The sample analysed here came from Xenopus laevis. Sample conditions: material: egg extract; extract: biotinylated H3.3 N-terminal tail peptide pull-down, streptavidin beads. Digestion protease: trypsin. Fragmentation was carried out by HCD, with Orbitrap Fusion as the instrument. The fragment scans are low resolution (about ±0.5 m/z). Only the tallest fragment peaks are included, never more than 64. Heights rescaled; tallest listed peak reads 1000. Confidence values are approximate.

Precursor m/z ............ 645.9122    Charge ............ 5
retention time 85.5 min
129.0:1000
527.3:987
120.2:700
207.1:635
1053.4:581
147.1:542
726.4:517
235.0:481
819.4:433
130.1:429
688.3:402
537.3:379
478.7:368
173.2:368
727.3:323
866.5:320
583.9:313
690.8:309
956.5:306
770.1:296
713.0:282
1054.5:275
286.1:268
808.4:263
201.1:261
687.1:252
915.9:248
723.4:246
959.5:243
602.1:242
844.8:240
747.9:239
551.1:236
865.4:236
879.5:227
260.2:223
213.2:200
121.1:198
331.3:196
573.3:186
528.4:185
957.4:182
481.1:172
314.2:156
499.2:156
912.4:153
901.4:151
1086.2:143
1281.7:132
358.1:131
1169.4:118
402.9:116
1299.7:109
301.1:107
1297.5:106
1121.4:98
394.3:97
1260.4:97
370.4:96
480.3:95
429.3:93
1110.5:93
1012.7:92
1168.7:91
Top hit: FSLCVLGDQQHCDEAKAVDLPHMDIEALK [99%]
PTMs: none
Molecular formula: C139H221N37O45S3
Error: -1.8 ppm
Precursor neutral mass: 3224.525 Da
Peak labels: 147.1 (y1+) | 260.2 (y2+) | 331.3 (y3+) | 573.3 (y5+) | 688.3 (y6+) | 819.4 (y7+) | 956.5 (y8+) | 478.7 (y8++) | 1053.4 (y9+) | 583.9 (y10++) | 1281.7 (y11+) | 690.8 (y12++) | 726.4 (y13++) | 551.1 (y15+++) | 235.0 (b2+) | 129.0 (y1-H2O+) | 314.2 (y3-NH3+) | 207.1 (a2+) | 527.3 (y14+++ or y9++) | 120.2 (Imm-F) | 957.4 (y8+ isotope) | 1054.5 (y9+ isotope)